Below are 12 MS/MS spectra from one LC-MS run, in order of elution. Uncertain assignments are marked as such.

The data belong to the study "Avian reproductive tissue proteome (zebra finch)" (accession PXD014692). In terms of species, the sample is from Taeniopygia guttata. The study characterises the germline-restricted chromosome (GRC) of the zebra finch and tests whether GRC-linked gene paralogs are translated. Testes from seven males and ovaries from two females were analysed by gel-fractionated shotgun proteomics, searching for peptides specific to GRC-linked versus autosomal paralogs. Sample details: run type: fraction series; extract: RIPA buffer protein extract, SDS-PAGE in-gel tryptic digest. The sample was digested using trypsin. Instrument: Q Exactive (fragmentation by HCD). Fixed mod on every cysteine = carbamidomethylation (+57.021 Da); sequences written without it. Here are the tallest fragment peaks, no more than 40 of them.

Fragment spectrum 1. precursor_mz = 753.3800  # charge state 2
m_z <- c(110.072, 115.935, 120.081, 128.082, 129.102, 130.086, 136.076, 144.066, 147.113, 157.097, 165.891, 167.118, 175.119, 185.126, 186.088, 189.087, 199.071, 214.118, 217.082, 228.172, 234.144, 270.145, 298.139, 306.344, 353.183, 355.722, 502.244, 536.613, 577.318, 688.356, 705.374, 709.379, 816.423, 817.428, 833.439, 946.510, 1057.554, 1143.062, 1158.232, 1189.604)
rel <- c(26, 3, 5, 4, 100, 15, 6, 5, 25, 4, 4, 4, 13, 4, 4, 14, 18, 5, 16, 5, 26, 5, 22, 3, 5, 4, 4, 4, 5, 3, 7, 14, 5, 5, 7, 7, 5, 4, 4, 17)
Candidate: DTVDQLQQTEISK as its M+1 isotope
Estimated confidence: 99%
Assigned peaks:
129.102,y1-H2O
130.086,y1-NH3
147.113,y1
189.087,a2
199.071,b2-H2O
217.082,b2
234.144,y2
298.139,b3-H2O
577.318,y5
688.356,y6-NH3
705.374,y6
833.439,y7
946.510,y8
1057.554,y9-NH3
1189.604,y10

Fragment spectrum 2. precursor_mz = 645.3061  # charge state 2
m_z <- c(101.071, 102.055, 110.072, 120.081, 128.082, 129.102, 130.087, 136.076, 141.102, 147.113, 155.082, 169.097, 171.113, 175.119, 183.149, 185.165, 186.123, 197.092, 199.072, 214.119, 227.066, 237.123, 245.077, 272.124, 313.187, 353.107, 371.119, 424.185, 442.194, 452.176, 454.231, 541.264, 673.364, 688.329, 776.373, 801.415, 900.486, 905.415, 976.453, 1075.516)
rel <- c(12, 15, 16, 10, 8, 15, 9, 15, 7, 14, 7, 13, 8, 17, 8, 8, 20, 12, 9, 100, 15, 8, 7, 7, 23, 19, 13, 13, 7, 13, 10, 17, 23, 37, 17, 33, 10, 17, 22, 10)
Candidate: EDGSVIFSSGYK as its M+1 isotope
Estimated confidence: 99%
Assigned peaks:
102.055,a1
120.081,imm(F)
129.102,y1-H2O
130.087,y1-NH3
136.076,imm(Y)
147.113,y1
227.066,b2-H2O
245.077,b2
371.119,b4-H2O
454.231,y4
541.264,y5
688.329,y6
801.415,y7
900.486,y8

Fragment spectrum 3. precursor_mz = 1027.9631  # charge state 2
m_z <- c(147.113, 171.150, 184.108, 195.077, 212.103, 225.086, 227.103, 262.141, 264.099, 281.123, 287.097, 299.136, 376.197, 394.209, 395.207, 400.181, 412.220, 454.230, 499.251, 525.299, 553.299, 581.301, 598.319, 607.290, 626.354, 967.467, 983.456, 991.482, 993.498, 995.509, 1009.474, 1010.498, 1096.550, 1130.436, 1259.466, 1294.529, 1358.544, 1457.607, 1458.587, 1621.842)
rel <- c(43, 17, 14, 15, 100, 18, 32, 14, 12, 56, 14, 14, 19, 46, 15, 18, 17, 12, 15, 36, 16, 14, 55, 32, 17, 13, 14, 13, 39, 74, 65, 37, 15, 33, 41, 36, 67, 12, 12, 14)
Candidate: VVDGNLVVECTM(ox)N(deam)NVSCK
Estimated confidence: 85%
Assigned peaks:
147.113,y1
171.150,a2
287.097,internal DGN
400.181,internal DGNL
581.301,b6-NH3
598.319,b6
607.290,y5
1130.436,y9
1259.466,y10
1358.544,y11
1457.607,y12

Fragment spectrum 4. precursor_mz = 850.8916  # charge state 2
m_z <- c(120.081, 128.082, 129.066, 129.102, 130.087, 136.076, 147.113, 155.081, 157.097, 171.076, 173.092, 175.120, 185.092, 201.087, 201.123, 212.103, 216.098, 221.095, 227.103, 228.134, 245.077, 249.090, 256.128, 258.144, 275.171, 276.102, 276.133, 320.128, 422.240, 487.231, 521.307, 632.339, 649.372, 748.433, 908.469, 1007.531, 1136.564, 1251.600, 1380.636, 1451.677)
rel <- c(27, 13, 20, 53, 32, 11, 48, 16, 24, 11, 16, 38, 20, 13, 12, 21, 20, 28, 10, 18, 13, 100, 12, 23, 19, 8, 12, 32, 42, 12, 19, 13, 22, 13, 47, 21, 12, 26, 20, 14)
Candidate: M(ox)TAEDEVCVQVFQK as its M+1 isotope
Estimated confidence: 99%
Assigned peaks:
120.081,imm(F)
129.102,y1-H2O
130.087,y1-NH3
147.113,y1
155.081,internal TA-H2O
173.092,internal TA
185.092,b2-CH4SO
201.087,internal AE
221.095,a2
228.134,internal VQ
245.077,internal ED
249.090,b2
256.128,b3-CH4SO
258.144,y2-NH3
275.171,y2
276.133,internal FQ
320.128,b3
422.240,y3
487.231,internal VCVQ
521.307,y4
632.339,y5-NH3
649.372,y5
748.433,y6
908.469,y7
1007.531,y8
1136.564,y9
1251.600,y10
1380.636,y11
1451.677,y12

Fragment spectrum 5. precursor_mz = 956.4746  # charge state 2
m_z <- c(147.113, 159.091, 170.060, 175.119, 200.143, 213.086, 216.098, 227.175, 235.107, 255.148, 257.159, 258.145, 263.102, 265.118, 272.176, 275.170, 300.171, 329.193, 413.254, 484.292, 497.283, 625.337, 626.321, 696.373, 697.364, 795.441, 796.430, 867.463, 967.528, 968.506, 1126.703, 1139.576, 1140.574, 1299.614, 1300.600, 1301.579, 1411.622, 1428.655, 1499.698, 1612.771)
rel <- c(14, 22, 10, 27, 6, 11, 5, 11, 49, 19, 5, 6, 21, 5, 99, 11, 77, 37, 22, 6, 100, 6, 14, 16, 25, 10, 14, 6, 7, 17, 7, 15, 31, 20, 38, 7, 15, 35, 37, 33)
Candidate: WILAQCGDTAVAQ(deam)PAPGR
Estimated confidence: 98%
Assigned peaks:
159.091,imm(W)
175.119,y1
227.175,internal IL
272.176,a2
300.171,b2
329.193,y3
413.254,b3
484.292,b4
497.283,y5
626.321,y6
697.364,y7
796.430,y8
867.463,y9
968.506,y10
1140.574,y12
1300.600,y13
1411.622,y14-NH3
1428.655,y14
1499.698,y15
1612.771,y16

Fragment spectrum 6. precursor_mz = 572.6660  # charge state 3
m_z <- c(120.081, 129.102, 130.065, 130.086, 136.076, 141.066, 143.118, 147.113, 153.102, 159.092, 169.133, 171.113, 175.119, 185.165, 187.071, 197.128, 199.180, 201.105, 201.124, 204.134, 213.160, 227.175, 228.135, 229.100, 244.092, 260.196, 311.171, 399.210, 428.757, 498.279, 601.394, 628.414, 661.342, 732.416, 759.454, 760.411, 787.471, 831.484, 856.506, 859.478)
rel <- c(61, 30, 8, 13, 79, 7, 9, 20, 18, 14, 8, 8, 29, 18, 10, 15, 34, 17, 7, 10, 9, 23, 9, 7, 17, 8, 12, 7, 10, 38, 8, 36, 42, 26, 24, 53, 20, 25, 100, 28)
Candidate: RGGQVYVVPMGGLLLR as its M+1 isotope
Estimated confidence: 99%
Assigned peaks:
136.076,imm(Y)
143.118,internal GL-CO
169.133,internal VP-CO
171.113,internal GL
175.119,y1
197.128,internal VP
199.180,internal LL-CO
201.105,internal PM-CO
227.175,internal LL
228.135,internal QV
229.100,internal PM
399.210,b4
428.757,y8^2+
498.279,b5
628.414,y6
661.342,b6
732.416,a7
759.454,y7
760.411,b7
831.484,a8
856.506,y8
859.478,b8

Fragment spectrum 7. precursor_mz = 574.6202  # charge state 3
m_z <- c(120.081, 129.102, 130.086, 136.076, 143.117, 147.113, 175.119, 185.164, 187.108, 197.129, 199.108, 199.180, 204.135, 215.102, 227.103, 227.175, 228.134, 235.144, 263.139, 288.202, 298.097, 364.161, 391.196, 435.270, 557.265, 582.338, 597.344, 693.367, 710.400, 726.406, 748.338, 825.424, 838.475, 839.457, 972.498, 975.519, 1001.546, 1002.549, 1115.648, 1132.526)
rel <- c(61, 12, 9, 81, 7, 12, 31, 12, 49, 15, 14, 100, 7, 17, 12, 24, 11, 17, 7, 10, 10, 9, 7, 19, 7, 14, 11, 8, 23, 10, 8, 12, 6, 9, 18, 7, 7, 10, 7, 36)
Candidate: LLPEHCFDQFFLR
Estimated confidence: 99%
Assigned peaks:
120.081,imm(F)
175.119,y1
199.108,internal PE-CO
199.180,a2
227.103,internal PE
227.175,b2
288.202,y2
298.097,internal HC
364.161,internal PEH
435.270,y3
582.338,y4
693.367,y5-NH3
710.400,y5
748.338,y11^2+
825.424,y6
972.498,y7
1132.526,y8

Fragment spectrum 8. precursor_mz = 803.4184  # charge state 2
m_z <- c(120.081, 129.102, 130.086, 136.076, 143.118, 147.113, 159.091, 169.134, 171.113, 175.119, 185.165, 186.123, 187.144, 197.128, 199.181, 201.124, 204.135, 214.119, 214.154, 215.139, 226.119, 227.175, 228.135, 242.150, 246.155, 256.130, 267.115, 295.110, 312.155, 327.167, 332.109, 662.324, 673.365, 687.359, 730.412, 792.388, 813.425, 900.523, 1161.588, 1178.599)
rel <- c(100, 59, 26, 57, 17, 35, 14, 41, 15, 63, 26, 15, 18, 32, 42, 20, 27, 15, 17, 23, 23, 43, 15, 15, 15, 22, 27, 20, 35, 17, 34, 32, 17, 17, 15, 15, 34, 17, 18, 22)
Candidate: ETPVDYGILEEAIR as its M+1 isotope
Estimated confidence: 50%
Alternatives: TVARQITLMECVGK [20%]
More than one sequence is compatible with the scan.
Assigned peaks for the leading candidate:
136.076,imm(Y)
175.119,y1
730.412,y6
900.523,y8
1161.588,y10-NH3
1178.599,y10

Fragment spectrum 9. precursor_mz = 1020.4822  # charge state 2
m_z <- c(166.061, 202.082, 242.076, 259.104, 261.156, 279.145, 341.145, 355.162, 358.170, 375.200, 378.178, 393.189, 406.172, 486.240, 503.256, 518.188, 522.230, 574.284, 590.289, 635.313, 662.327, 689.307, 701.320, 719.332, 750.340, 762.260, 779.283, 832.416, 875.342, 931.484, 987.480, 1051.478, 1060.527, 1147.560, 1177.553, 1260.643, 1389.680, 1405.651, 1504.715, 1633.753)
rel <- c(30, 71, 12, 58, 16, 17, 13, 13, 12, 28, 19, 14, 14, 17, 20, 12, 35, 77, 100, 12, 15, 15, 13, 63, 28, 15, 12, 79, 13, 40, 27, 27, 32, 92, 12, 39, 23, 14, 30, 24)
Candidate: (fo)-HLNEIDLFNNIDPNESK
Estimated confidence: 90%
Assigned peaks:
166.061,b1
279.145,b2
341.145,internal PNE
375.200,internal LFN
393.189,b3
522.230,b4
574.284,y5
635.313,b5
689.307,y6
750.340,b6
1177.553,y10
1405.651,y12

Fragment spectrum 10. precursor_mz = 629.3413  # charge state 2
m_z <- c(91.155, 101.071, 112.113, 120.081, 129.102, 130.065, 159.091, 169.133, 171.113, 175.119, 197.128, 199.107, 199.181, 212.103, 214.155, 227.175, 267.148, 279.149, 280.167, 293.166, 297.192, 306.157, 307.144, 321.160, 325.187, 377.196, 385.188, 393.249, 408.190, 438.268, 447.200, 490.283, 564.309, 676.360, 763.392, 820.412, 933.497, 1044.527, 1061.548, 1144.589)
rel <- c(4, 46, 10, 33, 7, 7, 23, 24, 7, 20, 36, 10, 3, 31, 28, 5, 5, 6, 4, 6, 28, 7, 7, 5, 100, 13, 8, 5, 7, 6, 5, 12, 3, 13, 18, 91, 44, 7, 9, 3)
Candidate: (+26)-LGQLGSWLAMR
Estimated confidence: 85%
Assigned peaks:
101.071,imm(Q)
112.113,a1
159.091,imm(W)
169.133,a2
171.113,internal LG
175.119,y1
197.128,b2
297.192,a3
306.157,y2
325.187,b3
377.196,y3
438.268,b4
490.283,y4
564.309,b6-H2O
676.360,y5
763.392,y6
820.412,y7
933.497,y8
1044.527,y9-NH3
1061.548,y9

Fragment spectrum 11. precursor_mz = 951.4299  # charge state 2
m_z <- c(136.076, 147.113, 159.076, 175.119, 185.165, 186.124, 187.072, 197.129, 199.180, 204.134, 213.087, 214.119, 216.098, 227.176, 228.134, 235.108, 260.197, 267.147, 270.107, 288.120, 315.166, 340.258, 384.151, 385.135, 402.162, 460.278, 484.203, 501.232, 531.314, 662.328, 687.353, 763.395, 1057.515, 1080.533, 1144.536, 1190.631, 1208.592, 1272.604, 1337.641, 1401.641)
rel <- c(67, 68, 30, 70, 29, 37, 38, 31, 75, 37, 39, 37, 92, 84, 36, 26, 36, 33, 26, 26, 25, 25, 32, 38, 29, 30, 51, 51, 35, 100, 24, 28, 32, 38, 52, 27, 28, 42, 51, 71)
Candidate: N(deam)ATNVEQSFM(ox)TMAAEIK
Estimated confidence: 90%
Assigned peaks:
147.113,y1
159.076,a2
186.124,internal NV-CO
187.072,b2
214.119,internal NV
216.098,internal TN
235.108,internal SF
260.197,y2
270.107,b3-H2O
288.120,b3
315.166,internal TNV
384.151,b4-H2O
385.135,b4-NH3
402.162,b4
460.278,y4
484.203,b5-NH3
501.232,b5
531.314,y5
763.395,y7
1057.515,y9
1144.536,y10
1208.592,y11-CH4SO
1272.604,y11
1337.641,y12-CH4SO
1401.641,y12

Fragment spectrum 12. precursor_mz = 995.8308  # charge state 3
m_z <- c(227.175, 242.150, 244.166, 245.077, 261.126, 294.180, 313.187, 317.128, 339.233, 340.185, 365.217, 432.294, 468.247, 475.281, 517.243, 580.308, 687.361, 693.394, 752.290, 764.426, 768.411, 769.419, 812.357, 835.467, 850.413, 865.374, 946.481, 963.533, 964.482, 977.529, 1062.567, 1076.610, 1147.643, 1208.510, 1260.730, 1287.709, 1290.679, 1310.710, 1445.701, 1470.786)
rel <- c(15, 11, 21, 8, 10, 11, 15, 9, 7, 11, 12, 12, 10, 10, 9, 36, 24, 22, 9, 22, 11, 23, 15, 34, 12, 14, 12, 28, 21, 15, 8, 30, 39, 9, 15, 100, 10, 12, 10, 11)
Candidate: IM(ox)SGDMTLVDELSGMQLAIQAAISQAFK as its M+1 isotope
Estimated confidence: 90%
Alternatives: IMSGDM(ox)TLVDELSGMQLAIQAAISQAFK as its M+1 isotope [10%]
Same sequence; the site is what is uncertain.
Assigned peaks for the leading candidate:
242.150,internal QL
245.077,internal DE
261.126,b2
294.180,y2
313.187,internal QLA
317.128,internal GMQ
365.217,y3
580.308,y5
693.394,y6
752.290,b7
764.426,y7
835.467,y8
865.374,b8
963.533,y9
1076.610,y10
1147.643,y11
1208.510,b11
1260.730,y12